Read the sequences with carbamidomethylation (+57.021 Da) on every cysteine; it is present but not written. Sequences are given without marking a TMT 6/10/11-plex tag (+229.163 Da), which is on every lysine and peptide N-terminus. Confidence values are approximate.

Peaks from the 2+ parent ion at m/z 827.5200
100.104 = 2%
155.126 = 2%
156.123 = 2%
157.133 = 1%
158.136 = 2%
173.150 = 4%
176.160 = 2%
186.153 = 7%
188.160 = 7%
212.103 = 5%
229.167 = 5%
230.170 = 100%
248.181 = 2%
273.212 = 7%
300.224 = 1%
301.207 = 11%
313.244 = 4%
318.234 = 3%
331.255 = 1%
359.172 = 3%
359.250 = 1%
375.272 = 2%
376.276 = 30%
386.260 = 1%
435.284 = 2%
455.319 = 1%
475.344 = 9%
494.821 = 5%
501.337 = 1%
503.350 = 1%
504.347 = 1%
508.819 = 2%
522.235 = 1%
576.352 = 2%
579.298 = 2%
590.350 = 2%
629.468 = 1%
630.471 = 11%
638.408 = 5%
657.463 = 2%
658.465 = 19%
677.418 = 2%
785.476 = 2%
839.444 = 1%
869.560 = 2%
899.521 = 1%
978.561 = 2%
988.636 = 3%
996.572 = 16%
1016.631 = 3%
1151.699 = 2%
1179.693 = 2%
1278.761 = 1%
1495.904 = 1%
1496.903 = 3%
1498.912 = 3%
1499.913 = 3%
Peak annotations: y1+ +K at 376.276, y2+ +V at 475.344, y3+ +Y at 638.408, y4+ +F at 785.476, y5+ +N at 899.521, y6+ +P at 996.572, y7++ +K at 677.418, b1+ +A at 301.207, b2+ +K at 658.465, b4+ +PN at 869.560, b4++ at 435.284, b5+ +F at 1016.631, b5++ at 508.819, b6+ +Y at 1179.693, b6++ at 590.350, b7+ +V at 1278.761, y1-NH3+ at 359.250, a1+ at 273.212, a2+ at 630.471, a5+ at 988.636, a6+ at 1151.699, PNF internal at 359.172, PNFY internal at 522.235, intact tag at 230.170
Proposed sequence: AKPNFYVK (99%)
PTMs: only the fixed ones | Calculated mass: 1653.0222 Da | Precursor mass error: +1.9 ppm | Share of listed intensity explained: 74% | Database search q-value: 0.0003 | From protein: Multifunctional fusion protein (rbcS, Q4G3F3) | Precursor neutral mass: 1653.025 Da | Residues whose order the peaks leave open: none

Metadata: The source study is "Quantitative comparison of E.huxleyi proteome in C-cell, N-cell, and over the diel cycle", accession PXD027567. The specimen is from Emiliania huxleyi. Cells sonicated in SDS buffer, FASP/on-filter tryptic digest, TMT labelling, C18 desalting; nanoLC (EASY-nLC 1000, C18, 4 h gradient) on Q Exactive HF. The proteins had been digested by trypsin. Peptides were fragmented with HCD and the spectra were recorded on Q Exactive HF.